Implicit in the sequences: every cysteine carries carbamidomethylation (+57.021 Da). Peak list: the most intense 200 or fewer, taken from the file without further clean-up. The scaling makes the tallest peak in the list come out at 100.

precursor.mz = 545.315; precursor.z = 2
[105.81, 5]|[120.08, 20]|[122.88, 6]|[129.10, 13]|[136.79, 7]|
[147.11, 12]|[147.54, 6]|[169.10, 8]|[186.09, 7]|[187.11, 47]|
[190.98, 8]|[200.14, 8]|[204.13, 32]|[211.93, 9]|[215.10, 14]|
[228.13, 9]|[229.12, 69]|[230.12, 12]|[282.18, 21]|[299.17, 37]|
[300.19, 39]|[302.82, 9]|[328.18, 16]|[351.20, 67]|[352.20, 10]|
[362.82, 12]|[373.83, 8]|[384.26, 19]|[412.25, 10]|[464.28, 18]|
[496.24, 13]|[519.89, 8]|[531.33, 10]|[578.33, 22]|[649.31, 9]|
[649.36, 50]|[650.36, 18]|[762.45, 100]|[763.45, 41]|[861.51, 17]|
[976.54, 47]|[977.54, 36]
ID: LN[Deamidated]VLANIFGK, probability 99%
Modifications: deamidation on N2
Molecular formula: C51H84N12O14
Calculated monoisotopic mass: 1088.6230 Da
Cleavages seen: 9 of 9
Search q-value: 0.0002
Species: Flavobacterium johnsoniae
Precursor neutral mass: 1088.615 Da
Peak assignments: y1 at 147.11, y2 at 204.13, y3 at 351.20, y4 at 464.28, y5 at 578.33, y6 at 649.36, y7 at 762.45, y8 at 861.51, y9 at 976.54, b2 at 229.12, b3 at 328.18, y1-H2O at 129.10, y2-NH3 at 187.11, a3 at 300.19, AN internal at 186.09, NI-CO internal at 200.14, N[Deamidated]V internal at 215.10, NI internal at 228.13, LAN internal at 299.17, LANI internal at 412.25, F immonium at 120.08, b2 isotope at 230.12, y3 isotope at 352.20, y6 isotope at 650.36, y7 isotope at 763.45, y9 isotope at 977.54

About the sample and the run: Organism(s): Flavobacterium johnsoniae UW101. Experimental condition: strain: UW101; material: soluble fraction; extract: SDS-PAGE gel bands, trypsin digest. Digestion was done with trypsin. The data come from Orbitrap Fusion Lumos.